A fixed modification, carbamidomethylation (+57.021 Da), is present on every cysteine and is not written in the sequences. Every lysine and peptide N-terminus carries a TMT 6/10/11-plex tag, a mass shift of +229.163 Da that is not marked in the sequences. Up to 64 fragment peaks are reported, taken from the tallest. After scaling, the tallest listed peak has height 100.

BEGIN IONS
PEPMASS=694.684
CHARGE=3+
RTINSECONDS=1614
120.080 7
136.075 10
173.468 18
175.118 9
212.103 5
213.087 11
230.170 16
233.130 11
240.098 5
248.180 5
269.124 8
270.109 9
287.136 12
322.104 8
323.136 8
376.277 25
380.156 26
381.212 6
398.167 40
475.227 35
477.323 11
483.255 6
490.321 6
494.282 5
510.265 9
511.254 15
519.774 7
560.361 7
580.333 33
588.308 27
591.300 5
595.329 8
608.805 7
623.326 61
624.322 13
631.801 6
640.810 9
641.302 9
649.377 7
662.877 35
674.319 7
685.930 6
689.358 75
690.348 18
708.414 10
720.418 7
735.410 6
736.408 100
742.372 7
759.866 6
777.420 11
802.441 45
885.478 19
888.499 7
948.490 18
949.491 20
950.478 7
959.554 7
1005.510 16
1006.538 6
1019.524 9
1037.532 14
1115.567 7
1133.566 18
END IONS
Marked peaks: 175.118 [y1 +R], 475.227 [y4 +GNE], 588.308 [y5 +I], 689.358 [y6 +T], 802.441 [y7 +I], 494.282 [b2 +TY], 623.326 [b3 +E], 736.408 [b4 +L], 948.490 [b6 +PD], 1005.510 [b7 +G], 1133.566 [b8 +Q], 287.136 [y2-NH3], 885.478 [y8-CH4SO], 1115.567 [b8-H2O], 595.329 [a3], 708.414 [a4], 213.087 [PD internal], 270.109 [PDG internal], 398.167 [PDGQ internal], 136.075 [Y immonium], 230.170 [intact tag], 949.491 [b6 isotope]
Rank 1: TYELPDGQM(ox)ITIGNER
How sure: almost certain
Alternative assignments: n/a
Modified residues: oxidation on M9 | Explained intensity: 57% | Backbone bonds with an ion: 11 of 15 | Protein match: Actin (P53498) | Protein positions: 241-256 | Taxon: Chlamydomonas reinhardtii | Observed mass: 2081.030 Da | Order not shown by the fragments: T1-Y2, P5-D6, G13-E15

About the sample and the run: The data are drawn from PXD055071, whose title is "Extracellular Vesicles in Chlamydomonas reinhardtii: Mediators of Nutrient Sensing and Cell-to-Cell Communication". The origin of the sample is Chlamydomonas reinhardtii. The study examines extracellular vesicles released by the green microalga Chlamydomonas reinhardtii at different growth stages and under nitrogen depletion. EV proteomes were compared across logarithmic growth, nitrogen depletion and plateau (stationary) stage cultures, each in triplicate. Conditions of this sample: material: extracellular vesicles from culture medium. Protease for the digest: trypsin. Instrument and fragmentation method: Orbitrap Fusion, HCD.